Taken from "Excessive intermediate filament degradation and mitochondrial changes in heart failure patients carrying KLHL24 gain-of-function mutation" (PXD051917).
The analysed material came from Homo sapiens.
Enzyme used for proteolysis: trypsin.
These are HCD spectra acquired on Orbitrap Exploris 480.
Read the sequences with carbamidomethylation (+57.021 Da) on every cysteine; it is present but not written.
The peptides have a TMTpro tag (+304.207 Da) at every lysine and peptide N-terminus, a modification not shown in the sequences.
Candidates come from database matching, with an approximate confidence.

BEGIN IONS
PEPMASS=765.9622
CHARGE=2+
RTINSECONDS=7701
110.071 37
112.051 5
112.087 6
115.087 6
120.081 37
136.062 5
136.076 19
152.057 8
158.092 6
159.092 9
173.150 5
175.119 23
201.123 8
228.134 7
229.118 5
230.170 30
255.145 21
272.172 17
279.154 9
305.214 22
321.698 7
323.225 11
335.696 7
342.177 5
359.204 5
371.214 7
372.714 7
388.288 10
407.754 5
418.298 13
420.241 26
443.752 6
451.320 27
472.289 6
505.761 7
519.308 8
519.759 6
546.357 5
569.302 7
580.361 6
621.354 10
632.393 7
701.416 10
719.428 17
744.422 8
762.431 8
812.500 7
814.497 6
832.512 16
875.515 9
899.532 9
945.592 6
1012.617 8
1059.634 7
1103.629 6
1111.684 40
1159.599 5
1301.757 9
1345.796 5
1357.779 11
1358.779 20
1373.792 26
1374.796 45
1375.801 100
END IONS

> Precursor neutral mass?
From (m/z − 1.00728) × 2 we get 1529.910 Da.

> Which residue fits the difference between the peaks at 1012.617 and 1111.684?
The residue matching the gap of 99.067 is valine (V), residue mass 99.068.

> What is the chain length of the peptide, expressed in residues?
It has 11 residues.

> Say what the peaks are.
y1 = 175.119, y2 = 272.172, y3 = 359.204, y4 = 472.289, y7 = 812.500, y8 = 899.532, y9 = 1012.617, y10 = 1111.684, b1 = 420.241, b2 = 519.308, b3 = 632.393, b4 = 719.428, b5 = 832.512, b6 = 945.592, b7 = 1059.634, y1-NH3 = 158.092, y2-NH3 = 255.145, y3-NH3 = 342.177, y5-NH3 = 569.302, b4-H2O = 701.416, b5-H2O = 814.497, imm. R-NH3 = 112.087, intact tag = 305.214

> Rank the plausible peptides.
DVLSLLNLSPR
Reliability: very strong, 99%
Next best: none close

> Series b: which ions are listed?
b1, b2, b3, b4, b5, b6 and b7.

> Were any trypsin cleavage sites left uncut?
There are none.